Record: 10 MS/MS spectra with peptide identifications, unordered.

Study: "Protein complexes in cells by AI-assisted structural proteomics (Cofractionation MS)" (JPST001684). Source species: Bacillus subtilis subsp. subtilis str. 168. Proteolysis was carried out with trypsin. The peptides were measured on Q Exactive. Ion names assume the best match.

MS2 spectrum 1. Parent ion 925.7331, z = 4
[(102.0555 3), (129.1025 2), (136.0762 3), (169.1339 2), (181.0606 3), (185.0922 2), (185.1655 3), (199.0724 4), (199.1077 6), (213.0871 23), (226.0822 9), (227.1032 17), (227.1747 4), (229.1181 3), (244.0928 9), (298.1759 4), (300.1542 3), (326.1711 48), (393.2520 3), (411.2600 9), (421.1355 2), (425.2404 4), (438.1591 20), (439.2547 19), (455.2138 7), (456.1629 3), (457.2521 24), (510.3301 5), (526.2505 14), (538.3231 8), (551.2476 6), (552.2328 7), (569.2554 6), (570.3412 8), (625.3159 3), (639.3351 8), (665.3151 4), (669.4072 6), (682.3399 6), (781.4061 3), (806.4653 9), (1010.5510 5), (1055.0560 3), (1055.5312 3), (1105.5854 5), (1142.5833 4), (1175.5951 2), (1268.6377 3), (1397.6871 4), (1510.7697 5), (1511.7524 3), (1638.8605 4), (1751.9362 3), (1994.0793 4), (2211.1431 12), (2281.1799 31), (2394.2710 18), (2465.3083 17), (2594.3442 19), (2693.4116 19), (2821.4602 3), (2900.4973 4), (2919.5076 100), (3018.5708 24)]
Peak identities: 457.2521 (y4+); 570.3412 (y5+ +I); 669.4072 (y6+ +V); 806.4653 (y7+ +H); 1010.5510 (y9+ +GF); 1268.6377 (y11+ +EE); 1397.6871 (y12+ +E); 1510.7697 (y13+ +L); 1638.8605 (y14+ +K); 1751.9362 (y15+ +L); 1994.0793 (y17+ +EL); 1055.0560 (y18++ +D); 1105.5854 (y19++ +T); 2281.1799 (y20+ +A); 2394.2710 (y21+ +I); 2465.3083 (y22+ +A); 2594.3442 (y23+ +E); 2693.4116 (y24+ +V); 2919.5076 (y26+ +PE); 3018.5708 (y27+ +V); 244.0928 (b2+ +EN); 569.2554 (b5+ +PDL); 682.3399 (b6+ +I); 781.4061 (b7+ +V); 226.0822 (b2-H2O+); 438.1591 (b4-H2O+); 551.2476 (b5-H2O+); 552.2328 (b5-NH3+); 665.3151 (b6-NH3+); 102.0555 (a1+); 185.0922 (internal-PD-CO); 199.1077 (internal-PE-CO); 213.0871 (internal-PD); 227.1032 (internal-PE); 227.1747 (internal-LI); 229.1181 (internal-DL); 300.1542 (internal-VEA); 326.1711 (internal-PDL); 425.2404 (internal-VPEV); 439.2547 (internal-PDLI); 455.2138 (internal-PEVE); 526.2505 (internal-PEVEA); 538.3231 (internal-PDLIV); 639.3351 (internal-PEVEAI)
Proposed sequence: ENPDLIVPEVEAIATDELLKLEEEGFHVIPNAR
Estimated confidence: 0.99
Close rivals: none

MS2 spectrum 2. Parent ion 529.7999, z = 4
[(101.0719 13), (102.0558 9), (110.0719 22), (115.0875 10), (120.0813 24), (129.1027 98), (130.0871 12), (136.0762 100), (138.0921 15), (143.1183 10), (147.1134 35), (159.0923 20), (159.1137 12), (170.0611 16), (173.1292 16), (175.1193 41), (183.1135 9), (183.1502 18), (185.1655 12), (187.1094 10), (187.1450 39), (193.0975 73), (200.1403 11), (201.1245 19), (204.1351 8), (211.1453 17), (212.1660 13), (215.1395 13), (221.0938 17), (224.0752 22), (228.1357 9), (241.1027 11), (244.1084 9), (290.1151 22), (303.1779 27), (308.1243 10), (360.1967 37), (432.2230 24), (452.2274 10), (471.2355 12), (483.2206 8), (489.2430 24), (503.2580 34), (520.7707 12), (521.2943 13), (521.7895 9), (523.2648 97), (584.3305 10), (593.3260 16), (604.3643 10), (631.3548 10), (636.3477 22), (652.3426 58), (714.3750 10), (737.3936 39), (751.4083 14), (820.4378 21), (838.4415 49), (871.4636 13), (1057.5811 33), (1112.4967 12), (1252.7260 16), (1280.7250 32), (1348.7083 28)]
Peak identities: 175.1193 (y1+ +R); 360.1967 (y3+ +AN); 523.2648 (y4+ +Y); 636.3477 (y5+ +L); 737.3936 (y6+ +T); 584.3305 (b11++); 1280.7250 (b12+ +L); 211.1453 (b2-NH3+); 1252.7260 (a12+); 102.0558 (imm. E); 136.0762 (imm. Y)
Proposed sequence: KVGDKVEKGEPLVTLYANR
Estimated confidence: 0.90
Close rivals: none

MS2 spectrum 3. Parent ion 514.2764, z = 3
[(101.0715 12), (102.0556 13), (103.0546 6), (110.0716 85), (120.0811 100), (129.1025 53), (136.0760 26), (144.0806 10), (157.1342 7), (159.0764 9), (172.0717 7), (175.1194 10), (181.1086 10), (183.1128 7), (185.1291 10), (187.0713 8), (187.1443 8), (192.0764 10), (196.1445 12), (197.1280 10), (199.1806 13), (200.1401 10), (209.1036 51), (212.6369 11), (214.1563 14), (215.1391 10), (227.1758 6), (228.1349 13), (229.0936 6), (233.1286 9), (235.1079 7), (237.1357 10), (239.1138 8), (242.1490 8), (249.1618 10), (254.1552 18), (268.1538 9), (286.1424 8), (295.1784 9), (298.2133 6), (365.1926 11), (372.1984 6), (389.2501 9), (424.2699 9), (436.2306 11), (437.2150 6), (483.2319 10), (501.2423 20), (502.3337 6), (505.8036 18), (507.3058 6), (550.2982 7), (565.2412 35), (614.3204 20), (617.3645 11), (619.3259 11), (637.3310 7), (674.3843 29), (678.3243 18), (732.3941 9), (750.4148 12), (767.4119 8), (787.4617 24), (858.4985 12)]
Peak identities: 175.1194 (y1+ +R); 565.2412 (y4+ +ENM(ox)); 678.3243 (y5+ +I); 187.0713 (b2+ +GE); 437.2150 (b4+ +LH); 550.2982 (b5+ +L); 637.3310 (b6+ +S); 750.4148 (b7+ +I); 372.1984 (y3-CH4SO+); 501.2423 (y4-CH4SO+); 619.3259 (b6-H2O+); 159.0764 (a2+); 102.0556 (imm. E); 110.0716 (imm. H)
Proposed sequence: GELHLSILIENM(ox)R
Estimated confidence: 0.99
Close rivals: none

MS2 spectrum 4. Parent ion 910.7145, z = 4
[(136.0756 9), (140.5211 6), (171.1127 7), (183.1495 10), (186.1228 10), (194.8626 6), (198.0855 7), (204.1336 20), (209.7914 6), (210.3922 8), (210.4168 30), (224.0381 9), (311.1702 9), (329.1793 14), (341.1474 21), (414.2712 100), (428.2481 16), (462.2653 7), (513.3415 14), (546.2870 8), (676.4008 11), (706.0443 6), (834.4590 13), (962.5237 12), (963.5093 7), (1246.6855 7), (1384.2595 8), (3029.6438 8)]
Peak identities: 204.1336 (y2+ +GK); 414.2712 (y4+ +PI); 513.3415 (y5+ +V); 676.4008 (y6+ +Y); 834.4590 (y8+ +SA); 962.5237 (y9+ +Q); 1246.6855 (y12+ +NAV); 329.1793 (b3+ +LTN); 428.2481 (b4+ +V); 186.1228 (y2-H2O+); 311.1702 (b3-H2O+); 171.1127 (internal-AV); 341.1474 (internal-PEN); 136.0756 (imm. Y)
Proposed sequence: LTNVYGPTETC[+71.0371]VDASVHPVIPENAVQSAYVPIGK
Estimated confidence: 0.90
Close rivals: none

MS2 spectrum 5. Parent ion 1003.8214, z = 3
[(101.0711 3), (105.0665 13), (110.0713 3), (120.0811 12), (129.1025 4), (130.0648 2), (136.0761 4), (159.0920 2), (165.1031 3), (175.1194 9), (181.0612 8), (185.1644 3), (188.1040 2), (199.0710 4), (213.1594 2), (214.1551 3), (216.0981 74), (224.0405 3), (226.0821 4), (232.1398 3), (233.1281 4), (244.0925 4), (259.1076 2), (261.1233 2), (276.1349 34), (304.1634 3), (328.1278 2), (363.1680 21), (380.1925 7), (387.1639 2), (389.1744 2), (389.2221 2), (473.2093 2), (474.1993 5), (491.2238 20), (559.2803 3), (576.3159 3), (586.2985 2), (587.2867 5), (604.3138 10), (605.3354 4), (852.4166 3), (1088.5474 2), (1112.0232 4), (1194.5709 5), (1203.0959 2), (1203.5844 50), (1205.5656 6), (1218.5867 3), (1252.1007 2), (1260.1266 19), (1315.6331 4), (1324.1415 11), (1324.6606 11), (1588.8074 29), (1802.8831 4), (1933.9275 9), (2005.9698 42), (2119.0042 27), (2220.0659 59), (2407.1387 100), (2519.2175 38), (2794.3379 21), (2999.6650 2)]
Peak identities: 175.1194 (y1+ +R); 1588.8074 (y14+); 852.4166 (y15++ +D); 1802.8831 (y16+ +V); 1933.9275 (y17+ +M); 2119.0042 (y19+ +NA); 2220.0659 (y20+ +T); 1203.5844 (y21++ +W); 2519.2175 (y22+ +I); 1260.1266 (y22++); 1324.1415 (y23++ +Q); 2794.3379 (y24+ +F); 216.0981 (b2+ +SQ); 363.1680 (b3+ +F); 491.2238 (b4+ +Q); 604.3138 (b5+ +I); 1194.5709 (y21-H2O++); 1315.6331 (y23-NH3++); 199.0710 (b2-NH3+); 473.2093 (b4-H2O+); 474.1993 (b4-NH3+); 586.2985 (b5-H2O+); 587.2867 (b5-NH3+); 188.1040 (a2+); 576.3159 (a5+); 276.1349 (internal-QF); 101.0711 (imm. Q); 120.0811 (imm. F); 159.0920 (imm. W)
Proposed sequence: SQFQIWTNAMVDTSEGNRELTNQALR
Estimated confidence: 0.90
Close rivals: none

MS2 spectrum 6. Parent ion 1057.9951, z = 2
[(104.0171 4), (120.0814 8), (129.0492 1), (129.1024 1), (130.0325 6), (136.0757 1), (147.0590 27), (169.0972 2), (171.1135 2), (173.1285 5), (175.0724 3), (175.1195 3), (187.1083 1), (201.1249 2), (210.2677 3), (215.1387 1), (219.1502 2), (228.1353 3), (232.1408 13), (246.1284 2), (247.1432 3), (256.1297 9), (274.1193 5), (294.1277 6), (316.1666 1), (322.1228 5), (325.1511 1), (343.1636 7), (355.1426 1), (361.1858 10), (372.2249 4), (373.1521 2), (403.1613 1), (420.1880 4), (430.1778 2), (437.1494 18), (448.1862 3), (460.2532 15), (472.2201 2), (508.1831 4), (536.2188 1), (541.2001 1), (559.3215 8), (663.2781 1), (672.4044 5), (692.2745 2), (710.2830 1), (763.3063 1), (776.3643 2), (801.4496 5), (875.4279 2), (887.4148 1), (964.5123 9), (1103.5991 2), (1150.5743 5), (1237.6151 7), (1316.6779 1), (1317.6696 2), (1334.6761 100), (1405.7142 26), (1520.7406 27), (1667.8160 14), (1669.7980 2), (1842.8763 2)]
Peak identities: 175.1195 (y1+ +R); 232.1408 (y2+ +G); 361.1858 (y3+ +E); 460.2532 (y4+ +V); 559.3215 (y5+ +V); 672.4044 (y6+ +L); 801.4496 (y7+ +E); 964.5123 (y8+ +Y); 1237.6151 (y10+ +SW); 1334.6761 (y11+ +P); 1405.7142 (y12+ +A); 1520.7406 (y13+ +D); 1667.8160 (y14+ +F); 175.0724 (b2+ +SS); 448.1862 (b4+ +VC[+71.0371]); 710.2830 (b6+ +FD); 1316.6779 (y11-H2O+); 256.1297 (b3-H2O+); 430.1778 (b4-H2O+); 692.2745 (b6-H2O+); 763.3063 (b7-H2O+); 169.0972 (internal-AP); 187.1083 (internal-SV); 274.1193 (internal-SW); 294.1277 (internal-C[+71.0371]F-CO); 322.1228 (internal-C[+71.0371]F); 437.1494 (internal-C[+71.0371]FD); 536.2188 (internal-VC[+71.0371]FD); 663.2781 (internal-PSWYE); 776.3643 (internal-PSWYEL); 120.0814 (imm. F); 136.0757 (imm. Y)
Proposed sequence: SSVC[+71.0371]FDAPSWYELVVEGR
Estimated confidence: 0.90
Close rivals: none

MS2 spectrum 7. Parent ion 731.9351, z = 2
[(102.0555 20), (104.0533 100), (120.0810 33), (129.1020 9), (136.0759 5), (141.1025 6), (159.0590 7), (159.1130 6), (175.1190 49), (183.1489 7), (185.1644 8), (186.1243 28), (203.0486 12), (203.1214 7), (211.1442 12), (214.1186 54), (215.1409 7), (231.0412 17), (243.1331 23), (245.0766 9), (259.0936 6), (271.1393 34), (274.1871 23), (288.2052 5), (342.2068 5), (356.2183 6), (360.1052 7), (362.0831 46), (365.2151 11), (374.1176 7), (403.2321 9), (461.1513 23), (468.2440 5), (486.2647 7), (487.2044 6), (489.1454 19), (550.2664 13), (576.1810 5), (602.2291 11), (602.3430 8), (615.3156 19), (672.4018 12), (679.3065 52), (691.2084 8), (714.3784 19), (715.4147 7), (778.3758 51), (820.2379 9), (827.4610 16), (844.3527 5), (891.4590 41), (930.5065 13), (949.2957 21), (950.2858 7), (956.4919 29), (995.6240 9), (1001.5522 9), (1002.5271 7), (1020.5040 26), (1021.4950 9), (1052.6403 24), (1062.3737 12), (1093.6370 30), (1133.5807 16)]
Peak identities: 175.1190 (y1+ +R); 288.2052 (y2+ +I); 672.4018 (y6+); 995.6240 (y9+ +PLL); 1052.6403 (y10+ +G); 468.2440 (b5+); 102.0555 (imm. E)
Proposed sequence: (pyro)-QLSVGPLLAEAIIR
Estimated confidence: 0.90
Close rivals: none

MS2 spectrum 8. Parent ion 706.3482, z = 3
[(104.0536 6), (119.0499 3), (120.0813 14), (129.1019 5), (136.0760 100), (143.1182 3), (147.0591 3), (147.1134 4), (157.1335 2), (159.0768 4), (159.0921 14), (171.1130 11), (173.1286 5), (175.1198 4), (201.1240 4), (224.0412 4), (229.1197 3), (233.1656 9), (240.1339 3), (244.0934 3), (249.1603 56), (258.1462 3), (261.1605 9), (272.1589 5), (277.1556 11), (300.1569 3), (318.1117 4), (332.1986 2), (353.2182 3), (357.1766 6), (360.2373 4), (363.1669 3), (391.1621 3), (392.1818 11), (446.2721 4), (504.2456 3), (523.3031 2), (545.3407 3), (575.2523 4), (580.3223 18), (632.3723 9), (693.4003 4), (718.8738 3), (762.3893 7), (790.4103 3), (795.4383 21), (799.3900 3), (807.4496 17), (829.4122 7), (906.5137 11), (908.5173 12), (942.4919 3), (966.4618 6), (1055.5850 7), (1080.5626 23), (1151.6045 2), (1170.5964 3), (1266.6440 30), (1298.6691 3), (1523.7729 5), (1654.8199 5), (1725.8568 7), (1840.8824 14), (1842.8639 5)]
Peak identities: 147.1134 (y1+ +K); 360.2373 (y3+ +GR); 523.3031 (y4+ +Y); 580.3223 (y5+ +G); 693.4003 (y6+ +I); 807.4496 (y7+ +N); 906.5137 (y8+ +V); 1080.5626 (y9+ +C[+71.0371]); 1266.6440 (y10+ +W); 718.8738 (y12++ +GL); 1523.7729 (y13+ +S); 762.3893 (y13++); 1654.8199 (y14+ +M); 1725.8568 (y15+ +A); 1840.8824 (y16+ +D); 277.1556 (b2+ +YL); 392.1818 (b3+ +D); 129.1019 (y1-H2O+); 790.4103 (y7-NH3+); 249.1603 (a2+); 143.1182 (internal-GL-CO); 171.1130 (internal-GL); 201.1240 (internal-LD-CO); 229.1197 (internal-LD); 240.1339 (internal-SGL-H2O); 258.1462 (internal-SGL); 300.1569 (internal-LDA); 318.1117 (internal-DAM); 104.0536 (imm. M); 136.0760 (imm. Y); 159.0921 (imm. W)
Proposed sequence: YLDAMSGLWC[+71.0371]VNIGYGRK
Estimated confidence: 0.90
Close rivals: none

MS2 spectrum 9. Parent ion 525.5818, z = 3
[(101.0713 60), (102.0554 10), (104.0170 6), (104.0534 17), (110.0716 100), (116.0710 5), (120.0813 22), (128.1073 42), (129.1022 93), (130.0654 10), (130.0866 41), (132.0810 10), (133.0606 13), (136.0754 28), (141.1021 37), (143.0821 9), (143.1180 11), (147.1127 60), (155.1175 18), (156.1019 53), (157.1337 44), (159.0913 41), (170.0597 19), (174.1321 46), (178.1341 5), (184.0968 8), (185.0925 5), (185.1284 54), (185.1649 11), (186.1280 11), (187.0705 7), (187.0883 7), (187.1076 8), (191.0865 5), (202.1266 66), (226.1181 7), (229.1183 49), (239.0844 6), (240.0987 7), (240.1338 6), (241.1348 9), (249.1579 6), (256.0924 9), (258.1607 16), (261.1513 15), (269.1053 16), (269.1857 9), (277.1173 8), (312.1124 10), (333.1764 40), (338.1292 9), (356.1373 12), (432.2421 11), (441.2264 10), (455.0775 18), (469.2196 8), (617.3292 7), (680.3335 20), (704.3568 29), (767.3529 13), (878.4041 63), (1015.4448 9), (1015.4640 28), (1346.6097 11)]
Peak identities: 147.1127 (y1+ +K); 333.1764 (y3+ +GE); 432.2421 (y4+ +V); 617.3292 (y6+ +AN); 704.3568 (y7+ +S); 878.4041 (y8+ +C[+71.0371]); 1015.4640 (y9+ +H); 1346.6097 (y12+ +LSM); 229.1183 (b2+ +DI); 129.1022 (y1-H2O+); 130.0866 (y1-NH3+); 338.1292 (internal-SMH-H2O); 356.1373 (internal-SMH); 469.2196 (internal-LSMH); 102.0554 (imm. E); 104.0534 (imm. M); 110.0716 (imm. H)
Proposed sequence: DILSMHC[+71.0371]SANVGEK
Estimated confidence: 0.90
Close rivals: none

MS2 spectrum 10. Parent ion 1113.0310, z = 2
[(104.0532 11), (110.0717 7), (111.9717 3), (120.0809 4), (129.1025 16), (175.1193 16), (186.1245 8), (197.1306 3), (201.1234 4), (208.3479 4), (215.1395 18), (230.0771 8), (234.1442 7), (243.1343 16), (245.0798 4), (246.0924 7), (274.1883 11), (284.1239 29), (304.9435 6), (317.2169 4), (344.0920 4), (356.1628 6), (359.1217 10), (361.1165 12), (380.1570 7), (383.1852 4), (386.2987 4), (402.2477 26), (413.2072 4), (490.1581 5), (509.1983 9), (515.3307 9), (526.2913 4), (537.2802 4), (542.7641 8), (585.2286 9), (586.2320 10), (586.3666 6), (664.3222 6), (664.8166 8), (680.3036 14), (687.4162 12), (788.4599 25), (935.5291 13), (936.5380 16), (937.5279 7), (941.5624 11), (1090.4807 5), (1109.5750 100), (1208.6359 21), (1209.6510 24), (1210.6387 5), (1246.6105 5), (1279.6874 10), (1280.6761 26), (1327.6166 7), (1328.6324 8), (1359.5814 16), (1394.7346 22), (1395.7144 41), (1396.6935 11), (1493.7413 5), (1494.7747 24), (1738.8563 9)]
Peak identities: 175.1193 (y1+ +R); 274.1883 (y2+ +V); 402.2477 (y3+ +Q); 515.3307 (y4+ +I); 586.3666 (y5+ +A); 687.4162 (y6+ +T); 788.4599 (y7+ +T); 935.5291 (y8+ +F); 1109.5750 (y9+ +C[+71.0371]); 1208.6359 (y10+ +V); 1279.6874 (y11+ +A); 243.1343 (b2+ +EL); 356.1628 (b3-H2O+); 585.2286 (b5-H2O+); 215.1395 (a2+); 230.0771 (internal-ND); 246.0924 (internal-MN); 359.1217 (internal-NDE); 361.1165 (internal-MND); 490.1581 (internal-MNDE); 104.0532 (imm. M); 120.0809 (imm. F)
Proposed sequence: ELMNDEVDAVC[+71.0371]FTTAIQVR
Estimated confidence: 0.90
Close rivals: none